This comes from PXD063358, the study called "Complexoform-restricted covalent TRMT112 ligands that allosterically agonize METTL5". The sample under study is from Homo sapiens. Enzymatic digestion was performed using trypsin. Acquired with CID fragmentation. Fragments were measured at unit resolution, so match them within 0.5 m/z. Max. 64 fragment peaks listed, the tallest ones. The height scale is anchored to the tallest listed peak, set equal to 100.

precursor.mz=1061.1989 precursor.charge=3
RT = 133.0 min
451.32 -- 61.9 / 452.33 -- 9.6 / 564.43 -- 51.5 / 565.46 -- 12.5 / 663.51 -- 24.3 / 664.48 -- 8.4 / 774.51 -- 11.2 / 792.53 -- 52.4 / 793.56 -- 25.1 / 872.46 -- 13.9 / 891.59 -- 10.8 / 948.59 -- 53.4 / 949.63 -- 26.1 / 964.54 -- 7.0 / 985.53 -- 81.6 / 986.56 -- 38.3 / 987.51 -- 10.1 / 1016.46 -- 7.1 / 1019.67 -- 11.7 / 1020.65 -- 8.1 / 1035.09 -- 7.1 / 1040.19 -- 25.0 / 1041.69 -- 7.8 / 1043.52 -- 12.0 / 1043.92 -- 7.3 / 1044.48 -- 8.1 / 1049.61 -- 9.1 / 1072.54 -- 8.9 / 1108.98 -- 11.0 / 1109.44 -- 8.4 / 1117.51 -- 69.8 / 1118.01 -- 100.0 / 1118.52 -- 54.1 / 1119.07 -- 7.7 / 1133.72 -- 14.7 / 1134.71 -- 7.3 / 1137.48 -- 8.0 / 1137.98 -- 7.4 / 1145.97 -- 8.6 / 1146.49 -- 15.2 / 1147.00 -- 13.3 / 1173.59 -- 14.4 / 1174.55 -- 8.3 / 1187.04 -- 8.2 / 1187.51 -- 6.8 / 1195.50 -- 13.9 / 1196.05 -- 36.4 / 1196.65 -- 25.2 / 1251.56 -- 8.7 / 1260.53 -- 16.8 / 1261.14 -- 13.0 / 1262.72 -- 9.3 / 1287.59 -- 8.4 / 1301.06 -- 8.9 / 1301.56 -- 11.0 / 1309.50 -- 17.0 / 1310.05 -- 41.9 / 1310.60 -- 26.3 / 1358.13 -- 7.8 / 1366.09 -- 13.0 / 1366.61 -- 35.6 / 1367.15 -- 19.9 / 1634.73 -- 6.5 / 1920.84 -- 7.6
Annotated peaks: 985.53 b6, 1117.51 b17++, 451.32 y1, 948.59 y6, 792.53 y4, 564.43 y2, 1310.05 b21++, 986.56 b6 13C, 1366.61 b22++, 949.63 y6 13C, 793.56 y4 13C, 663.51 y3, 1260.53 b20++, 1133.72 y8, 1173.59 b8, 1195.50 b19++, 872.46 b5, 565.46 y2 13C, 1019.67 y7, 774.51 y4-H2O, 1108.98 b17-H2O++ or b17-NH3++, 891.59 y5, 452.33 y1 13C, 1262.72 y9, 1072.54 b7, 1251.56 b20-H2O++ or b20-NH3++, 1145.97 b18++, 1287.59 b9, 664.48 y3 13C, 1174.55 b8 13C, 1187.04 b19-H2O++ or b19-NH3++, 1020.65 y7 13C, 1134.71 y8 13C
Plausible peptides:
1) (+304.21)-SFDSMISTNC(+57.02)TEELENAGVEVLK(+304.21) - 0.99
Mods: a TMTpro tag on the N-terminus, carbamidomethylation on C10 and a TMTpro tag on K23 | Matched intensity: 60% | Bonds covered: 14 of 22 | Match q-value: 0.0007 | Source protein: Glutathione reductase, mitochondrial (GSR, P00390) | Taxon: Homo sapiens